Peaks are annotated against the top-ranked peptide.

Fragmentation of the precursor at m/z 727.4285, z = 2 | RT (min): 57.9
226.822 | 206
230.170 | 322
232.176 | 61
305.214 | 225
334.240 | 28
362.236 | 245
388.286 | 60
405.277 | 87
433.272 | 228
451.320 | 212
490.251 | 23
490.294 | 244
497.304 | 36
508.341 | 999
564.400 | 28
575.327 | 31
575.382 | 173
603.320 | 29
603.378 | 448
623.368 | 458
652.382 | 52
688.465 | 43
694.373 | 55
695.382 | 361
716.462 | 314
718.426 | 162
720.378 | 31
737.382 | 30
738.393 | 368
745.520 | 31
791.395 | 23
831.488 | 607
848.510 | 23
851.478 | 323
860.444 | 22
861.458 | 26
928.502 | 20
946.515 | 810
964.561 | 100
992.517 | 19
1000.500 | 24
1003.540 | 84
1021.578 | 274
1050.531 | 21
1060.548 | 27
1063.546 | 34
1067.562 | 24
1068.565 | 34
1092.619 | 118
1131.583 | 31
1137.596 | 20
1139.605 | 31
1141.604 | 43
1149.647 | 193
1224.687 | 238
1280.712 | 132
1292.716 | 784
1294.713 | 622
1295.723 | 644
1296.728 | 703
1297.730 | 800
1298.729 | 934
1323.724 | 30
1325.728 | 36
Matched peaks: 451.320 is y1 +K[+304.2071] | 508.341 is y2 +G | 623.368 is y3 +D | 738.393 is y4 +D | 851.478 is y5 +L | 964.561 is y6 +L | 1021.578 is y7 +G | 1092.619 is y8 +A | 362.236 is b1 +[+304.2071]-G | 433.272 is b2 +A | 490.294 is b3 +G | 603.378 is b4 +L | 716.462 is b5 +L | 831.488 is b6 +D | 946.515 is b7 +D | 1003.540 is b8 +G | 720.378 is y4-H2O | 928.502 is b7-H2O | 334.240 is a1 | 405.277 is a2 | 575.382 is a4 | 688.465 is a5 | 718.426 is parent-H2O++ | 305.214 is intact tag
Plausible peptides:
1. [+304.2071]-GAGLLDDGK[+304.2071]	very strong, 99%
Modifications: a TMTpro tag on the N-terminus and a TMTpro tag on K9; Theoretical neutral mass: 1452.8433 Da; Bond coverage: 8 of 8; Protein match: Probable transcriptional regulatory protein Bd1964 (Bd1964, P62033); Taxon: Bdellovibrio bacteriovorus; Observed mass: 1452.842 Da

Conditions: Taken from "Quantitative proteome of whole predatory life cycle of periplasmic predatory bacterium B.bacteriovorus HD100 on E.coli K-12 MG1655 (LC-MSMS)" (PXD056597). Source species: Bdellovibrio bacteriovorus HD100. Sample details: strain: HD100 and K-12 MG1655; material: cell pellet; genotype: wild type; medium: Ca/HEPES buffer. Protease used: trypsin. Acquisition instrument: Orbitrap Fusion Lumos.